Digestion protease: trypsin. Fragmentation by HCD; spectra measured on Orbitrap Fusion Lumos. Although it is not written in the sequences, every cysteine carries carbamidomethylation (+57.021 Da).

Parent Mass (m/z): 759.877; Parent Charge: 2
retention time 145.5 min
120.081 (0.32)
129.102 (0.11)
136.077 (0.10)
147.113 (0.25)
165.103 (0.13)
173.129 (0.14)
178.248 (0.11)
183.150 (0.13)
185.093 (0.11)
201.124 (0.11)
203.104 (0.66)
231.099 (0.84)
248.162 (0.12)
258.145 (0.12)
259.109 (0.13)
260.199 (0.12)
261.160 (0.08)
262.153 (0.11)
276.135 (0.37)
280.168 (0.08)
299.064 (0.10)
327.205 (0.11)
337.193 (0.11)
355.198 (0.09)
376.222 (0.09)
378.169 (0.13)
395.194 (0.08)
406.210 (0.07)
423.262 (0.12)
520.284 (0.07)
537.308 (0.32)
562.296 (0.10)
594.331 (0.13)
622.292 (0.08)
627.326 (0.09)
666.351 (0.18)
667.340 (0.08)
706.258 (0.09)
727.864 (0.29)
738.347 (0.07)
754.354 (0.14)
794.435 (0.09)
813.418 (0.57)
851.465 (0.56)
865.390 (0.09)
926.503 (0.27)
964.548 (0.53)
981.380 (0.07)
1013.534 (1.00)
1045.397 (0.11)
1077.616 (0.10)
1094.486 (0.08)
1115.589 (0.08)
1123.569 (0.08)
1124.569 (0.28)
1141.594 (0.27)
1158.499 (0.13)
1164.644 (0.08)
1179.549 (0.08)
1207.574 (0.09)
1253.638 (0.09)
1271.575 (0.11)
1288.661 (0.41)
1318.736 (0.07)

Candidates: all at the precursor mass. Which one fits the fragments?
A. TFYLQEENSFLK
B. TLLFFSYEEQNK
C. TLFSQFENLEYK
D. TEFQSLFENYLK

D: TEFQSLFENYLK.

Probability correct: 99%
Ion assignments: 1013.534 = y8; 231.099 = b2; 203.104 = a2; 813.418 = y6; 1288.661 = y10; 276.135 = FQ internal; 120.081 = imm. F; 537.308 = y4; 1124.569 = y9-NH3; 926.503 = y7; 1141.594 = y9; 147.113 = y1; 666.351 = y5; 173.129 = SL-CO internal; 378.169 = b3; 423.262 = y3; 260.199 = y2; 201.124 = SL internal; 129.102 = y1-H2O; 562.296 = y9-H2O^2; 136.077 = imm. Y; 261.160 = LF internal; 520.284 = y4-NH3